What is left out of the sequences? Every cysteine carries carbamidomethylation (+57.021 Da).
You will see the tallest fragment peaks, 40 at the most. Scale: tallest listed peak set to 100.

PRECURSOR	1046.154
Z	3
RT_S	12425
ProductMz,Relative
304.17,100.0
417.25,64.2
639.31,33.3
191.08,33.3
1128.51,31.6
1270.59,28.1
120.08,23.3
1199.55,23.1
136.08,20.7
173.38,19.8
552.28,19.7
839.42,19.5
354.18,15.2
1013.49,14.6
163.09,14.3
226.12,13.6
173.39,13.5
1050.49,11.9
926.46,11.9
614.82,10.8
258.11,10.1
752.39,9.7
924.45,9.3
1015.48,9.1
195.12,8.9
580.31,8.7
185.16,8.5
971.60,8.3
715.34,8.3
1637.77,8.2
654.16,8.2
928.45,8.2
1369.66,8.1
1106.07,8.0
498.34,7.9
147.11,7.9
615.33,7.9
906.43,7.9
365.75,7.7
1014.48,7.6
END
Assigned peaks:
- 147.11: y1
- 552.28: y5
- 639.31: y6
- 752.39: y7
- 839.42: y8
- 926.46: y9
- 1013.49: y10
- 1128.51: y11
- 1199.55: y12
- 1270.59: y13
- 1369.66: y14
- 191.08: b1
- 304.17: b2
- 417.25: b3
- 580.31: b4
- 924.45: b7
- 163.09: a1
- 258.11: internal QE
- 120.08: immonium F
- 136.08: immonium Y
Shortlist: {"[Carbamyl]-FLLYTNENPNNFQEVAADSSSISGSNFK": "90%"}
Modified residues: carbamylation on the N-terminus; Molecular formula: C137H202N36O49; Calculated monoisotopic mass: 3135.4421 Da; Matched intensity: 71%; Bond coverage: 16 of 27; Neutral mass: 3135.440 Da

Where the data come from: Sample conditions: organism: human gut microbiota; material: fecal microbes (stool). For digestion, trypsin was used. Fragmentation was carried out by HCD, with Orbitrap Fusion as the instrument.